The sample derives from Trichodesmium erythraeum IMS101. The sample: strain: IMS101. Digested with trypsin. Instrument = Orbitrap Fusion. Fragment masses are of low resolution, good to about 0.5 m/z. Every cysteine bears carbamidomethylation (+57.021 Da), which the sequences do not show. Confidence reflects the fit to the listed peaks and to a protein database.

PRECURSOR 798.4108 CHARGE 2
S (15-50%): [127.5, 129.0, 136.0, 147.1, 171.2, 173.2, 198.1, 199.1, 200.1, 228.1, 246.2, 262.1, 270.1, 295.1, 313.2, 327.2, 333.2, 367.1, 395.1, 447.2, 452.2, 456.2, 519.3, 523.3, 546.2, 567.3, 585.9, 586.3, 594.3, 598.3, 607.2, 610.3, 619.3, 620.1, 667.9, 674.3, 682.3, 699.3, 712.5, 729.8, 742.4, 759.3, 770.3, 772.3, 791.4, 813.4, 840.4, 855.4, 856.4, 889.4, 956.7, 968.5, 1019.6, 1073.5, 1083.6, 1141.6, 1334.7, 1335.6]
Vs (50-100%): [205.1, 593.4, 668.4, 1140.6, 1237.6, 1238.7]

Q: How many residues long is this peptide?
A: Residue count: 15.

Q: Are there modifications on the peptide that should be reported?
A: Yes. Mods: oxidation on M1.

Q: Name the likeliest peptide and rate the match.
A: M[+15.9949]GGPPGDLYVFLSVK - 99%

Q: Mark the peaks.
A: 129.0 (y1-H2O); 136.0 (immonium Y); 147.1 (y1); 205.1 (b2); 228.1 (y2-H2O); 246.2 (y2); 262.1 (b3); 333.2 (y3); 456.2 (b5); 593.4 (y5); 594.3 (y5 isotope); 610.3 (b7-H2O); 619.3 (y11++); 667.9 (y12++); 674.3 (y6-H2O); 855.4 (y7); 968.5 (y8); 1083.6 (y9); 1140.6 (y10); 1141.6 (y10 isotope); 1237.6 (y11); 1238.7 (y11 isotope); 1334.7 (y12); 1335.6 (y12 isotope)

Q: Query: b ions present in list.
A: b2, b3 and b5.